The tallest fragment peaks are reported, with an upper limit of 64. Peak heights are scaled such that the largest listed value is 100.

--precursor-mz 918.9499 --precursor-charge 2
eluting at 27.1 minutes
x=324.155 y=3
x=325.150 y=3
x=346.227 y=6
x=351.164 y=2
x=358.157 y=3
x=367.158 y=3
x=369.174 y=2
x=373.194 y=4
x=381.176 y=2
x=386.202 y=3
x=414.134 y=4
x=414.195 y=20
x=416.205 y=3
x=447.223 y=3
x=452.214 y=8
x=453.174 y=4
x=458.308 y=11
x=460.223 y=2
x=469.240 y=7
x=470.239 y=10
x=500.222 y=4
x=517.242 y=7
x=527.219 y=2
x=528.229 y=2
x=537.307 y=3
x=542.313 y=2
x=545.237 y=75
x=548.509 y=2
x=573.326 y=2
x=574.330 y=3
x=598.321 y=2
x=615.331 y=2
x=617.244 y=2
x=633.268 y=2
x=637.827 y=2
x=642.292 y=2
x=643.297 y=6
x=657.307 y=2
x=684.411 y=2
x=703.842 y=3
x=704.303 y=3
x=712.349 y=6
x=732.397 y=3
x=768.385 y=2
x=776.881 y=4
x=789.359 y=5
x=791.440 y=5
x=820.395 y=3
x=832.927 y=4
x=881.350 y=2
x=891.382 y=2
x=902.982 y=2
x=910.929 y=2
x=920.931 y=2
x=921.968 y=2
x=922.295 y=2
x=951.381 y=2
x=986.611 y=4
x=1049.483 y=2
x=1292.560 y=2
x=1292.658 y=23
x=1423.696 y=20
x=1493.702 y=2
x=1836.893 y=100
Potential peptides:
1. GDLGAMPFEQFADLVAR [almost certain]
Modified residues: none
Formula: C82H125N21O25S
Calculated monoisotopic mass: 1835.8876 Da
Precursor mass error: -1.3 ppm
Explained intensity: 68%
Source protein: Threonine--tRNA ligase (thrS, B2UMJ4)
Residues: 603-619
Species: Akkermansia muciniphila
Precursor neutral mass: 1835.885 Da
Residues the ladder does not order: G1-D2, L3-A5, E9-Q10, F11-A12, L14-R17
Ion assignments: 325.150 [b4-H2O]; 386.202 [a5]; 414.195 [b5]; 447.223 [int(FADL)]; 458.308 [y4]; 517.242 [a6]; 527.219 [b6-H2O]; 545.237 [b6]; 573.326 [y5]; 637.827 [y11-H2O(2+)]; 642.292 [b7]; 703.842 [y12-NH3(2+)]; 712.349 [y12(2+)]; 789.359 [b8]; 791.440 [y7]; 832.927 [y15(2+)]; 1292.658 [y11]; 1423.696 [y12]; 1836.893 [p]

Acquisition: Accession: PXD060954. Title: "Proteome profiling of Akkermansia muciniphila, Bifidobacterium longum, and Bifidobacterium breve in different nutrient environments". Material from Akkermansia muciniphila ATCC BAA-835 was analysed. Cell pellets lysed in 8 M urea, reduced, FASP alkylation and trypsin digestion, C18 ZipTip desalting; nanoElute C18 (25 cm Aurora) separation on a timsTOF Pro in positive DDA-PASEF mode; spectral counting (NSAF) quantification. Recorded for this sample: strain: ATCC BAA-835; treatment: monoculture; medium: BHI base medium; material: cell pellet; time: 24 h. Digest: trypsin. Acquired on timsTOF Pro.